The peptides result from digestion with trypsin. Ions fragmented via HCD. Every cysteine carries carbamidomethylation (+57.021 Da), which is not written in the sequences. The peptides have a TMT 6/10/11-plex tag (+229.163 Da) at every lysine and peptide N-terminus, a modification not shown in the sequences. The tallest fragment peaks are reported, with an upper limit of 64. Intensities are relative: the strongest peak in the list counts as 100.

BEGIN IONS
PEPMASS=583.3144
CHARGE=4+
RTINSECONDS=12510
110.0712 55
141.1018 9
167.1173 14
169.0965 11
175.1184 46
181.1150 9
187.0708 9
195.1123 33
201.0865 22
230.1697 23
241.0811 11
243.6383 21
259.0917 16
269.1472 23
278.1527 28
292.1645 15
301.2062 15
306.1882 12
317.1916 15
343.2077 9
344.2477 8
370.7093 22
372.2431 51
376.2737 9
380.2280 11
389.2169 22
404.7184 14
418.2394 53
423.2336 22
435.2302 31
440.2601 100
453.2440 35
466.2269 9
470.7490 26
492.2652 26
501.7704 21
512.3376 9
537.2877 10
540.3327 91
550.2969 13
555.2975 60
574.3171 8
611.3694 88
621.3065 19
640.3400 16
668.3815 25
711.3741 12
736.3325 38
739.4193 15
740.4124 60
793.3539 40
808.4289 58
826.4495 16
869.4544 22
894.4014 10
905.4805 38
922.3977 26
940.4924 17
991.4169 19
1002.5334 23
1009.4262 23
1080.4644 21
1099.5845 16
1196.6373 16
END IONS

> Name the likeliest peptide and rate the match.
AAPAAEEAPPPPPPPAAEPPAR [99%]

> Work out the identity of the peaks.
175.12 [y1], 343.21 [y3], 440.26 [y4], 640.34 [y6], 711.37 [y7], 808.43 [y8], 404.72 [y8^2], 905.48 [y9], 453.24 [y9^2], 1002.53 [y10], 501.77 [y10^2], 1099.58 [y11], 550.30 [y11^2], 1196.64 [y12], 301.21 [b1], 372.24 [b2], 540.33 [b4], 611.37 [b5], 740.41 [b6], 869.45 [b7], 940.49 [b8], 423.23 [y4-NH3], 344.25 [a2], 512.34 [a4], 141.10 [AP-CO internal], 167.12 [PP-CO internal], 169.10 [AP internal], 195.11 [PP internal], 201.09 [AE internal], 241.08 [EE-H2O internal], 259.09 [EE internal], 292.16 [PPP internal], 389.22 [PPPP internal], 466.23 [PPAAE internal], 230.17 [intact tag]
Likely interfering peptide: FDEDGESALHTAAR [z=3] - 317.19 [y3], 418.24 [y4], 492.27 [b2], 555.30 [y5], 621.31 [b3], 668.38 [y6], 736.33 [b4], 739.42 [y7], 793.35 [b5], 826.45 [y8], 922.40 [b6], 1009.43 [b7], 1080.46 [b8]